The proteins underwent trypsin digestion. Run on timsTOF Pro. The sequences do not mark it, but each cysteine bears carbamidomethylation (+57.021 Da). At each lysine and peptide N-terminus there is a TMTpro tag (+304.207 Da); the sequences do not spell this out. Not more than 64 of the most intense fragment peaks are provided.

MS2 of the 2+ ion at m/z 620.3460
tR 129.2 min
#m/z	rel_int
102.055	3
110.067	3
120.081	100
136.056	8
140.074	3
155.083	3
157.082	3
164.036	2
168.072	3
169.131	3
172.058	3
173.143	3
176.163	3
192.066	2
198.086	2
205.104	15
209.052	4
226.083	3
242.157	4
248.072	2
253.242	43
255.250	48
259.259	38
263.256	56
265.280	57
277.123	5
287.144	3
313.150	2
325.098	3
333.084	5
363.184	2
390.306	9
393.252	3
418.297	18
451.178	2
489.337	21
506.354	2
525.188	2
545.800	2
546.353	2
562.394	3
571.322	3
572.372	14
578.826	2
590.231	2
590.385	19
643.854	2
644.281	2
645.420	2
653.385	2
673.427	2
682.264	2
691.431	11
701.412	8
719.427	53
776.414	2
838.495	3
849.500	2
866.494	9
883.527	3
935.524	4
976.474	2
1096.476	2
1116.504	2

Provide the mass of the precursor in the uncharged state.
The calculation (m/z − 1.00728) × 2 returns 1238.677 Da.

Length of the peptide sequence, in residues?
Residues: 8.

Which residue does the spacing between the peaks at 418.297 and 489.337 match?
The residue mass of alanine (A) is 71.037, which matches the gap of 71.040.

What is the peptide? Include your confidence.
IATEFNQL
Confidence: good, 95%

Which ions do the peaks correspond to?
418.297,b1
489.337,b2
590.385,b3
719.427,b4
866.494,b5
572.372,b3-18
701.412,b4-18
390.306,a1
562.394,a3
691.431,a4
838.495,a5
102.055,E immonium
120.081,F immonium

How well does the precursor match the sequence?
Error -4.6 ppm vs. calculated m/z 620.3488.

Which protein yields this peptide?
Conserved oligomeric Golgi complex subunit 2 (Cog2, A0A8C2QJK9), residues 173 to 180; number of other genes with the same peptide: 1.

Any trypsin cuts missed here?
No.